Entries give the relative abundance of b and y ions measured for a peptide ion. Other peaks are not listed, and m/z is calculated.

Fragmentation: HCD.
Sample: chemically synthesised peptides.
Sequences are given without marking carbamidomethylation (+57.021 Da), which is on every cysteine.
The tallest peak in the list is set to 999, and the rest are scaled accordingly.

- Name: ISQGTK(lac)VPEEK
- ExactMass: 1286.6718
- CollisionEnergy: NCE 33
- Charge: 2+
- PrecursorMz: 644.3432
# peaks
801.435/999 <y6>
1087.563/691 <y9>
502.251/287 <y4>
959.504/177 <y8>
276.155/49 <y2>
401.221/40 <y6^2+>
601.319/35 <y5>
201.123/35 <b2>
1174.595/35 <y10>
147.113/32 <y1>
329.182/23 <b3>
902.483/19 <y7>
405.198/13 <y3>
544.285/9 <y9^2+>
487.251/7 <b5>

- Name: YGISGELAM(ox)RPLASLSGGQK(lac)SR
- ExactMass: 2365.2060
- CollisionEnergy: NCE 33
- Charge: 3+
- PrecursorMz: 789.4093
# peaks
1017.026/999 <y19^2+>
973.510/463 <y18^2+>
791.393/458 <b8>
791.401/458 <y7>
221.092/456 <b2>
880.478/277 <y16^2+>
823.936/256 <y15^2+>
991.517/190 <y9>
1102.079/183 <y21^2+>
704.369/180 <y6>
1272.691/170 <y12>
944.999/130 <y17^2+>
175.119/130 <y1>
1062.554/115 <y10>
714.900/111 <y13^2+>
904.485/105 <y8>
334.176/104 <b3>
788.414/90 <b15^2+>
788.417/90 <y14^2+>
1073.568/83 <y20^2+>
421.208/74 <b4>
647.347/55 <y5>
607.272/48 <b6>
396.204/42 <y7^2+>
462.267/33 <y3>
1094.530/27 <b10>
547.769/25 <b10^2+>
478.230/22 <b5>

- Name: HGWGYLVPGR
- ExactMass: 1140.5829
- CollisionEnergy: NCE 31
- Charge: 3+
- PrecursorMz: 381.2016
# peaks
329.193/999 <y3>
714.336/454 <b6>
175.119/409 <y1>
601.252/307 <b5>
428.262/236 <y4>
232.140/100 <y2>
541.346/85 <y5>
438.188/81 <b4>
165.100/70 <y3^2+>
813.404/56 <b7>
352.708/15 <y6^2+>
357.672/8 <b6^2+>
484.243/5 <b9^2+>
214.634/4 <y4^2+>